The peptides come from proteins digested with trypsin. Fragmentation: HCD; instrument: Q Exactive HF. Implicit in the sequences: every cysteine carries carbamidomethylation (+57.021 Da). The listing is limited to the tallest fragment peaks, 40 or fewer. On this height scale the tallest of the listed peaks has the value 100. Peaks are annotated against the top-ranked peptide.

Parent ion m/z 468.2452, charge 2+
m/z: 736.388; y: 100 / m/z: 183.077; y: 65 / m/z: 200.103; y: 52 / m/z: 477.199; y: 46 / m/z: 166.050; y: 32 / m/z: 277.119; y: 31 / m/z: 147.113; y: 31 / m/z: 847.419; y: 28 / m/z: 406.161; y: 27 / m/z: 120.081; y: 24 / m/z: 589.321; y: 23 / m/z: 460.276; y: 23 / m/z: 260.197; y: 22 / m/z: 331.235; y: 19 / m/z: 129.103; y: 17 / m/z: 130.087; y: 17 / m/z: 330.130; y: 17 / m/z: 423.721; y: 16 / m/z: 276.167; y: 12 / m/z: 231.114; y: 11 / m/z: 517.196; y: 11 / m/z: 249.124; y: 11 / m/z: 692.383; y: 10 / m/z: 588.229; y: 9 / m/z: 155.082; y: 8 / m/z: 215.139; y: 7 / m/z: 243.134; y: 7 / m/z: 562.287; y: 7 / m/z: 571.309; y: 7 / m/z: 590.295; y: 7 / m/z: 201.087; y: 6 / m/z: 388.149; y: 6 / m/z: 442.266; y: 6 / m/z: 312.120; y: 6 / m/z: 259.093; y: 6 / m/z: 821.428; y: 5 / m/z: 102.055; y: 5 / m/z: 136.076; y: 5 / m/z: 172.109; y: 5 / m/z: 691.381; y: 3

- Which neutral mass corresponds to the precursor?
  Taking the proton mass 1.00728 off the m/z and then multiplying by 2 gives 934.476 Da.

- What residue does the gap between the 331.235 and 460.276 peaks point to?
  A residue mass of 129.043, that of glutamate (E), matches the observed gap of 129.041.

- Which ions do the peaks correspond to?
  147.113 = y1 +K | 260.197 = y2 +I | 331.235 = y3 +A | 460.276 = y4 +E | 589.321 = y5 +E | 736.388 = y6 +F | 200.103 = b2 +AQ | 129.103 = y1-H2O | 130.087 = y1-NH3 | 442.266 = y4-H2O | 571.309 = y5-H2O | 847.419 = y7-NH3 | 423.721 = y7-H2O++ | 183.077 = b2-NH3 | 588.229 = b5-NH3 | 172.109 = a2 | 201.087 = internal EA | 249.124 = internal FE-CO | 259.093 = internal EE | 277.119 = internal FE | 312.120 = internal EEA-H2O | 330.130 = internal EEA | 388.149 = internal FEE-H2O | 406.161 = internal FEE | 477.199 = internal FEEA | 102.055 = imm E | 120.081 = imm F

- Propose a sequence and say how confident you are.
    AQFEEAIK 0.99

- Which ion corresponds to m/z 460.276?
  m/z 460.276 = y4; the last 4 residues (EAIK), charge 1+.